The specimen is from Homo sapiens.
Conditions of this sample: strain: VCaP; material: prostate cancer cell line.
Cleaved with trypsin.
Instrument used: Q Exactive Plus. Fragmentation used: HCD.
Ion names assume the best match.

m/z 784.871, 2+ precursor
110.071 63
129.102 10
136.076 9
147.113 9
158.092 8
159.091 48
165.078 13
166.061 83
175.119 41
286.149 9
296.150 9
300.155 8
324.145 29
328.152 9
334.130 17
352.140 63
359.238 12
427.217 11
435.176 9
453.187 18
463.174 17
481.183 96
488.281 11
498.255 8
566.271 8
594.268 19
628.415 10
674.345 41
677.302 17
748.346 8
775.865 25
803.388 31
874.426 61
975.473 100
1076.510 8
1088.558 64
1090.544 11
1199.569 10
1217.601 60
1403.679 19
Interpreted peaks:
mz,ion
175.119,y1
359.238,y3
488.281,y4
674.345,y6
803.388,y7
874.426,y8
975.473,y9
1088.558,y10
1217.601,y11
1403.679,y12
166.061,b1
352.140,b2
481.183,b3
594.268,b4
158.092,y1-NH3
334.130,b2-H2O
463.174,b3-H2O
677.302,b5-H2O
748.346,b6-H2O
324.145,a2
453.187,a3
566.271,a4
775.865,precursor-H2O 2+
110.071,immonium H
159.091,immonium W
Candidate: (fo)-HWELTAEGEEIAR (0.90)
PTMs: formylation on the N-terminus
Calculated mass: 1567.7267 Da
Bonds covered: 10 of 12
Measured neutral mass: 1567.727 Da